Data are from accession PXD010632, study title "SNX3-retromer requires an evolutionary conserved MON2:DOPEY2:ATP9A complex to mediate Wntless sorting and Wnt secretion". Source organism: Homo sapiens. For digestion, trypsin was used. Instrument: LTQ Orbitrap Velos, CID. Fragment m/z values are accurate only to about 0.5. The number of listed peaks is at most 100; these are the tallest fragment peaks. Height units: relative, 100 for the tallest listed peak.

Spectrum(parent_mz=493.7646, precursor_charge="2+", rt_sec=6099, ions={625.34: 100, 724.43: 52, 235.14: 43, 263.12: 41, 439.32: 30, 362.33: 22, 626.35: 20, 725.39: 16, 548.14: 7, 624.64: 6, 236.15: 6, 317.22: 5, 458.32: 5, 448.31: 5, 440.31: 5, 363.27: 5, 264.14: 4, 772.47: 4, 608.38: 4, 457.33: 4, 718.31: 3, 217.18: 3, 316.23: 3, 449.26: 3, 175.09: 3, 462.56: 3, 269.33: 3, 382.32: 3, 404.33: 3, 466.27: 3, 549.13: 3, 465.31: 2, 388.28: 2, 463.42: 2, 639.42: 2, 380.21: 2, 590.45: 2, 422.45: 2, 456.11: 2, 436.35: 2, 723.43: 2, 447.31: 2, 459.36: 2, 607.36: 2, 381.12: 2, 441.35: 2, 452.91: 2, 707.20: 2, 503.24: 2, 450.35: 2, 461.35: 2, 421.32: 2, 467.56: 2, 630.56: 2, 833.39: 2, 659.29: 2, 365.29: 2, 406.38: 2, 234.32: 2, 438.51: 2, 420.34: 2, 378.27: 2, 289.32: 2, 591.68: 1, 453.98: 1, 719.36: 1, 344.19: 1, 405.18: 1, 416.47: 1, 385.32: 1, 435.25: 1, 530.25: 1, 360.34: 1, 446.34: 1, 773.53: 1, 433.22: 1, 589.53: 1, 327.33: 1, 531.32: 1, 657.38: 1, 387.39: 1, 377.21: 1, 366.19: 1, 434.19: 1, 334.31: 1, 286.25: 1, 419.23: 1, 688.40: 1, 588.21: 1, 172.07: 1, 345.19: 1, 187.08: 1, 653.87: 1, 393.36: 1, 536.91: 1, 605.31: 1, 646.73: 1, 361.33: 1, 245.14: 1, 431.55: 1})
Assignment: DFVWGLNK(+8) - 99%
PTMs: a heavy SILAC label on K8
Chemical formula: C41[13C]6H67N9[15N]2O12
Monoisotopic mass: 985.5113 Da
Source protein: Protein kinase C delta type (PRKCD, Q05655)
Position in protein: 177-184
Protein's organism: Homo sapiens
Measured neutral mass: 985.515 Da
Matched peaks: 382.32 -> y(3), 439.32 -> y(4), 625.34 -> y(5), 724.43 -> y(6), 263.12 -> b(2), 362.33 -> b(3), 718.31 -> b(6), 607.36 -> y(5)-H2O, 608.38 -> y(5)-NH3, 235.14 -> a(2), 363.27 -> b(3) M+1, 440.31 -> y(4) M+1, 626.35 -> y(5) M+1, 719.36 -> b(6) M+1, 725.39 -> y(6) M+1